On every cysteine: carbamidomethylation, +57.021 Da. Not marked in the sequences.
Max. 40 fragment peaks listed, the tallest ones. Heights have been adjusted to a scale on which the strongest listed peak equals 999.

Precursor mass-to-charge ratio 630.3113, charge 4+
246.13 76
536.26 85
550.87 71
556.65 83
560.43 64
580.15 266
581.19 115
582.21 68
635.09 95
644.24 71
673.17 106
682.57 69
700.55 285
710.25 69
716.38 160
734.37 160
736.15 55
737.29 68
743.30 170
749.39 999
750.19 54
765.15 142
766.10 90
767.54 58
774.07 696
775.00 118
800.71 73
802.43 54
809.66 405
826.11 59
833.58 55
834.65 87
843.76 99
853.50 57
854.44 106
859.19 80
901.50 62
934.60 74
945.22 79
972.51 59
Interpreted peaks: 734.37 is y7 | 833.58 is y8 | 934.60 is y9 | 580.15 is y11^2+ | 700.55 is y13^2+ | 774.07 is y14^2+ | 809.66 is y15^2+ | 859.19 is y16^2+ | 945.22 is y18^2+ | 673.17 is y19^3+ | 802.43 is b7 | 901.50 is b8 | 972.51 is b9 | 560.43 is b10^2+ | 843.76 is b15^2+ | 635.09 is y12-18^2+ | 765.15 is y14-18^2+ | 834.65 is b15-18^2+ | 246.13 is a2 | 716.38 is y7-18 or y20^3+ | 749.39 is b13^2+ or y21^3+
Interpretation: CLVEKGDVAFIQHSTVEENTGGK (0.99)
Modified residues: only the fixed ones | Calculated monoisotopic mass: 2517.2170 Da | Precursor mass error: -0.3 ppm | Cleavages seen: 10 of 22 | Residues whose order the peaks leave open: C1-E4, G6-D7, I11-Q12, H13-S14, E17-K23

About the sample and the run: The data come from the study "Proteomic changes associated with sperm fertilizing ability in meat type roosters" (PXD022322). The sample under study is from Gallus gallus. Experimental condition: material: spermatozoa. Cleaved with trypsin. Data were collected on LTQ Orbitrap Velos. MS2 resolution: low (0.5 m/z tolerance).